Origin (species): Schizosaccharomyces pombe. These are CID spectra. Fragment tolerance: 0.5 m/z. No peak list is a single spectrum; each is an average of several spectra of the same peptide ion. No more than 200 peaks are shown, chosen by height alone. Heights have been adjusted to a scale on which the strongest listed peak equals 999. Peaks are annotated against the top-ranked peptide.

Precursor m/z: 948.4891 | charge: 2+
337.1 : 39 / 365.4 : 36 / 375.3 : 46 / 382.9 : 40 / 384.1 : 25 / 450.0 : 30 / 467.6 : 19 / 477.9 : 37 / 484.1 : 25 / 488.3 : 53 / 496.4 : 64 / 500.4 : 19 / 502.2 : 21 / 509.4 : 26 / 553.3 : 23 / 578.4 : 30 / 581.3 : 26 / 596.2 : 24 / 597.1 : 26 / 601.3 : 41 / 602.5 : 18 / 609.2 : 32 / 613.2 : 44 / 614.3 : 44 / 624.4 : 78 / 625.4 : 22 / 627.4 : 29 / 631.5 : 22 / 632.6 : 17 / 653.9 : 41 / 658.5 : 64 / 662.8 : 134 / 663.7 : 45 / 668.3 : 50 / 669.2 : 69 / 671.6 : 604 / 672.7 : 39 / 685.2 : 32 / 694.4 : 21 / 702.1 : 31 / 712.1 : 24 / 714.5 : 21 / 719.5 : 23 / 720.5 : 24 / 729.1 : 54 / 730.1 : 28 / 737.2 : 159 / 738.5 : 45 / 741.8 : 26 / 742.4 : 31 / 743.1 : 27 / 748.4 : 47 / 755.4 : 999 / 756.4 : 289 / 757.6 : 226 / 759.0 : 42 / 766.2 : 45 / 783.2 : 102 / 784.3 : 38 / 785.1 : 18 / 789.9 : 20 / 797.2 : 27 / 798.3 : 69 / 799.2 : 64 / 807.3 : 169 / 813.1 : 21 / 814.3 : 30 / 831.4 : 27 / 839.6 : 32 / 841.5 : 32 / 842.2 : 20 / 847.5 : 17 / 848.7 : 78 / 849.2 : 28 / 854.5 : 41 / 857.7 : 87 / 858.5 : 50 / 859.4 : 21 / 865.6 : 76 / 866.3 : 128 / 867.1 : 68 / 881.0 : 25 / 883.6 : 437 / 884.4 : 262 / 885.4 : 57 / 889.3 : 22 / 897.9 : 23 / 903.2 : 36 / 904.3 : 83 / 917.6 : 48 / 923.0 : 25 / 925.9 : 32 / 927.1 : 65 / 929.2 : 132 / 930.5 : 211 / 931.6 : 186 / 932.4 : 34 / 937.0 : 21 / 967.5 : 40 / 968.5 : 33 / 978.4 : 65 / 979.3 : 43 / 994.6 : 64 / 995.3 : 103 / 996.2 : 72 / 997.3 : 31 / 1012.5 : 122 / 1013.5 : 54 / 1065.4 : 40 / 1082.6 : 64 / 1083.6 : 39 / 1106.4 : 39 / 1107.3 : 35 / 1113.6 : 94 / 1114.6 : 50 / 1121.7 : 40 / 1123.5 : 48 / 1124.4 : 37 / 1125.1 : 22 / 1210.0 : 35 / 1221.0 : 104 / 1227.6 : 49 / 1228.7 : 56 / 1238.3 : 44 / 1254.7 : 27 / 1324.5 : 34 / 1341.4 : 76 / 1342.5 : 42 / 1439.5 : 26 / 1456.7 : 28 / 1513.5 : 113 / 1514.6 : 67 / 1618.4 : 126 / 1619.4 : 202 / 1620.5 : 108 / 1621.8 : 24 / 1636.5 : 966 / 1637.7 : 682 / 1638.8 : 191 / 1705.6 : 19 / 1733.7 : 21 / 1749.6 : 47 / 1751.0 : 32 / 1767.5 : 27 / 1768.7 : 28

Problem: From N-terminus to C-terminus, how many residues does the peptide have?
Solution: Residue count: 18.

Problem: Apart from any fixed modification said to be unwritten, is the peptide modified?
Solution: Yes, specifically cyclisation to pyroglutamate on Q1.

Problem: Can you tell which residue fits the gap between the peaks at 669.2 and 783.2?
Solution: Observed 114.0, residue mass 114.0, matched to asparagine (N).

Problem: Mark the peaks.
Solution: 488.3 y(4), 601.3 y(5) +L, 755.4 y(7) +PG, 883.6 y(8) +K, 1012.5 y(9) +E, 1113.6 y(10) +T, 1227.6 y(11) +N, 671.6 y(12)^2+ +N, 1456.7 y(13) +D, 1513.5 y(14) +G, 807.3 y(15)^2+ +V, 857.7 y(16)^2+ +T, 669.2 b(7), 783.2 b(8) +N, 1636.5 b(16), 994.6 y(9)-H2O, 766.2 b(8)-NH3, 866.3 b(9)-H2O, 995.3 b(10)-H2O, 1123.5 b(11)-H2O, 756.4 y(7) 13C, 784.3 b(8) 13C, 1114.6 y(10) 13C, 1514.6 y(14) 13C, 1637.7 b(16) 13C

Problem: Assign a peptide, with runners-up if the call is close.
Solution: Q[Gln->pyro-Glu]ATVGDNNTEKPGLLDLK
Estimated probability: 99%
Other contenders: nothing close